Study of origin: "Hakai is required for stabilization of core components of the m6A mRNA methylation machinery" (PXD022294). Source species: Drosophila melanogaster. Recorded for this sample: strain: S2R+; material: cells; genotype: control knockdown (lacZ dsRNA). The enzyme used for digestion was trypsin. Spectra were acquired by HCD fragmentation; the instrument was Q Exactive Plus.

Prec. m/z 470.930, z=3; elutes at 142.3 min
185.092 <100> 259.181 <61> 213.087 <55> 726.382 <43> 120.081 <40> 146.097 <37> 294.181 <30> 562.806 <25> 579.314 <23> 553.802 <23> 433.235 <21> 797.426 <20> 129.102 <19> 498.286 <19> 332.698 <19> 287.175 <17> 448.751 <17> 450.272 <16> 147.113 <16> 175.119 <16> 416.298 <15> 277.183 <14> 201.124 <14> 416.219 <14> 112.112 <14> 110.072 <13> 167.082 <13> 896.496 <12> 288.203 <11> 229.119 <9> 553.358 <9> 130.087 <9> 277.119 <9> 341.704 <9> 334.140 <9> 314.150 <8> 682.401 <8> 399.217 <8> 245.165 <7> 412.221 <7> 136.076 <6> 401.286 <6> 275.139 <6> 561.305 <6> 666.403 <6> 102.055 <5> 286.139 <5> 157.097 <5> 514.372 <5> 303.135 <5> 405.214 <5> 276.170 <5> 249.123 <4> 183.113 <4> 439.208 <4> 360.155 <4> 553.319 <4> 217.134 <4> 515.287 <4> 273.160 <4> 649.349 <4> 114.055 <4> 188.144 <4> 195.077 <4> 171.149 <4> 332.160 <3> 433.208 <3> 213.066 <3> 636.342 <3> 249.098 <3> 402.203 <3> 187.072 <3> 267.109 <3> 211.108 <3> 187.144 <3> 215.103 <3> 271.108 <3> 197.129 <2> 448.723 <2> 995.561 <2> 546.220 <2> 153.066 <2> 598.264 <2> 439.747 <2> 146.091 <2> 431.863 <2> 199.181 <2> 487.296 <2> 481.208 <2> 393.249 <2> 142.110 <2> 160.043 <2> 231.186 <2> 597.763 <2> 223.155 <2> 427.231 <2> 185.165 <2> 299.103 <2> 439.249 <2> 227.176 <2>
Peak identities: 175.119 [y1 +R], 288.203 [y2 +L], 416.298 [y3 +K], 553.358 [y4 +H], 277.183 [y4^2], 682.401 [y5 +E], 341.704 [y5^2], 797.426 [y6 +D], 399.217 [y6^2], 896.496 [y7 +V], 448.751 [y7^2], 995.561 [y8 +V], 498.286 [y8^2], 562.806 [y9^2 +E], 636.342 [y10^2 +F], 287.175 [b2 +(+26)-LF], 416.219 [b3 +E], 515.287 [b4 +V], 332.698 [y5-H2O^2], 439.747 [y7-H2O^2], 553.802 [y9-H2O^2], 112.112 [a1], 259.181 [a2], 487.296 [a4], 481.208 [internal VDEH], 102.055 [imm(E)], 110.072 [imm(H)], 120.081 [imm(F)]
Peptide candidates:
1. (+26)-LFEVVDEHKLR (likely)